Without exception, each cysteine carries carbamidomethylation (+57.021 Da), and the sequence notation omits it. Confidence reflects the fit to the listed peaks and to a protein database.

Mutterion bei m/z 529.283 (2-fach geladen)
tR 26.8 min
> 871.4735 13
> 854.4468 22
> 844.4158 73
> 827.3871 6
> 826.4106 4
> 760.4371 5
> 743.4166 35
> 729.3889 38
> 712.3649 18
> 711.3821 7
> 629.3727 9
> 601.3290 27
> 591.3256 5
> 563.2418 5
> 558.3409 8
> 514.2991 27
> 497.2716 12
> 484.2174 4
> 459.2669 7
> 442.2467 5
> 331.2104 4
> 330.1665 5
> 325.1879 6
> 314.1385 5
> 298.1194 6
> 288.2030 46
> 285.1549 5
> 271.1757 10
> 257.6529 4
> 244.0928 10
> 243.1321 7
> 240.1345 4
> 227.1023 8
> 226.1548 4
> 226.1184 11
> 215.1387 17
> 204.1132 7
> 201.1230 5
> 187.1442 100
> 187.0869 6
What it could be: {"WQNAVQGVR": "near certain, 99%"}
Elemental formula: C46H72N16O13
Backbone bonds with an ion: 6 of 8
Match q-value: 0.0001
From protein: Nesprin-2 (SYNE2, Q8WXH0)
Neutral mass: 1056.551 Da
Order taken from the database: G7-R9
Fragment ions:
b2-NH3 298.1194
y3 331.2104
y4 459.2669
y5 558.3409
y6 629.3727
y7 743.4166
y8-NH3 854.4468
y8 871.4735

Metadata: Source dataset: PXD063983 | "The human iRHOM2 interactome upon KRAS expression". Sample organism: Homo sapiens. Sample details: material: cells (anti-HA immunoprecipitate); genotype: HA-iRhom2 wild type; treatment: GFP control; medium: DMEM high glucose with 10% FBS; extract: anti-HA pull-down, on-bead tryptic digest. The digesting enzyme was trypsin. Instrument: Q Exactive; fragmentation: HCD.